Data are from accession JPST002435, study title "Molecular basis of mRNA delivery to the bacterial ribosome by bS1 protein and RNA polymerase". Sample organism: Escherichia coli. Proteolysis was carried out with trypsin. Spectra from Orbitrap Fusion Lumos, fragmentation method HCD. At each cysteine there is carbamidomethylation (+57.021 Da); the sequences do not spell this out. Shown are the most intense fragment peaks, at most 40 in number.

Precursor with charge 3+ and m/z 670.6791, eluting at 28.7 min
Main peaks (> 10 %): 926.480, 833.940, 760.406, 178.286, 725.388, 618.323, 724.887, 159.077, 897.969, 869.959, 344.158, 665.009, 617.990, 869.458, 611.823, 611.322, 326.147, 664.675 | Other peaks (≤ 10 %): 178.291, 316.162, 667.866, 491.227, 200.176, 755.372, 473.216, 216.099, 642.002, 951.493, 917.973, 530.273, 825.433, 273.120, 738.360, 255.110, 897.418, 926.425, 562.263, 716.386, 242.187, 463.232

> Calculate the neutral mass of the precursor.
The m/z less the proton mass (1.00728), all multiplied by 3, is 2009.015 Da.

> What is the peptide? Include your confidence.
{"SAGGAFANINRPVSGPTHEK": "99%"}

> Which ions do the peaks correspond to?
b2 (159.08), b3 (216.10), b4-H2O (255.11), b4 (273.12), a5 (316.16), b5-H2O (326.15), b5 (344.16), a6 (463.23), b6-H2O (473.22), b6 (491.23), b11++ (530.27), b7 (562.26), y5 (611.32), y18+++ (617.99), y18+++ iso1 (618.32), precursor-H2O+++ (664.68), precursor-NH3+++ (665.01), y12++ (667.87), y13++ (724.89), y13++ iso1 (725.39), y7 (755.37), y14++ (760.41), y15-NH3++ (825.43), y15++ (833.94), y16++ (869.46), y16++ iso1 (869.96), y17++ (897.97), y18-NH3++ (917.97), y18++ (926.48), y9 (951.49)